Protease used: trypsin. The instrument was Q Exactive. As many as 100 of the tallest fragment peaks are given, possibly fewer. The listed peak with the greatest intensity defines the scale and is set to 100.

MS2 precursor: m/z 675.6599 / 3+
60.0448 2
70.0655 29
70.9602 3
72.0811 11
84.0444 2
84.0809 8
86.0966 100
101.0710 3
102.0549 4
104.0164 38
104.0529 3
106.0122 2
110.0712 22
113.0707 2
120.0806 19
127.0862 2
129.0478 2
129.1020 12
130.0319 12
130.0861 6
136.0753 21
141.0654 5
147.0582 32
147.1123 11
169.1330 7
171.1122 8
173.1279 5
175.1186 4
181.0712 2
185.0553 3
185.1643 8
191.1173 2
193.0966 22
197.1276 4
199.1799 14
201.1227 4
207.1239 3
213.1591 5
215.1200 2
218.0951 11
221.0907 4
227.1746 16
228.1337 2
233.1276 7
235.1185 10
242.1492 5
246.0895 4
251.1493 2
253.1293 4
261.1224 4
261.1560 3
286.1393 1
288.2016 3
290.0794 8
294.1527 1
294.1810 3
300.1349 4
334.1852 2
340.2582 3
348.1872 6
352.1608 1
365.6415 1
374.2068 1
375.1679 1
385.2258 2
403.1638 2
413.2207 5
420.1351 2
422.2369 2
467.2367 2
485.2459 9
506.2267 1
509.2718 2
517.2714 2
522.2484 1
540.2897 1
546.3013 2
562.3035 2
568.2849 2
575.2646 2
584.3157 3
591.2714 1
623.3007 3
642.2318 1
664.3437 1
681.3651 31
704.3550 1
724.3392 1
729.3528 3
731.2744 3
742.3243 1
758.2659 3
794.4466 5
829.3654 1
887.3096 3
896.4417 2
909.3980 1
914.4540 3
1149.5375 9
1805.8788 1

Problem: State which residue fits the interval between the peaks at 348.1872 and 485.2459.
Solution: Gap: 137.0587 | Match: histidine (H) | Residue mass: 137.0589

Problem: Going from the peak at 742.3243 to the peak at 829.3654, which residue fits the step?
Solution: The match is serine (S): gap 87.0411, residue mass 87.0320.

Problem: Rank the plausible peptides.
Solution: {"GYPHLC[+71.0371]SIC[+71.0371]DLPVHSNK": "99%"}

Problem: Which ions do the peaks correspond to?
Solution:
y1 +K: 147.1123
y2 +N: 261.1560
y3 +S: 348.1872
y4 +H: 485.2459
y5 +V: 584.3157
y6 +P: 681.3651
y7 +L: 794.4466
y12 2+: 729.3528
b2 +GY: 221.0907
b5 +PHL: 568.2849
b6 +C[+71.0371]: 742.3243
b7 +S: 829.3654
y1-H2O: 129.1020
y1-NH3: 130.0861
y4-H2O: 467.2367
y6-NH3: 664.3437
b3-H2O: 300.1349
a2: 193.0966
a5: 540.2897
int(PV-CO): 169.1330
int(SI-CO): 173.1279
int(PV): 197.1276
int(SI): 201.1227
int(PH-CO): 207.1239
int(YP-CO): 233.1276
int(PH): 235.1185
int(HL): 251.1493
int(YP): 261.1224
int(C[+71.0371]D): 290.0794
int(PVH): 334.1852
int(LC[+71.0371]S): 375.1679
int(IC[+71.0371]D): 403.1638
int(PHLC[+71.0371]): 522.2484
Imm-S: 60.0448
Imm-P: 70.0655
Imm-V: 72.0811
Imm-K-NH3: 84.0809
Imm-L/I: 86.0966
Imm-H: 110.0712
Imm-Y: 136.0753
Probably co-isolated: C[+71.0371]AC[+71.0371]SNHEPYFGYSGAFK, charge 3, m/z 674.95; its peaks: b2 246.0895, y2 294.1810, b3 420.1351, y4 422.2369, y5 509.2718, b6 758.2659, b7 887.3096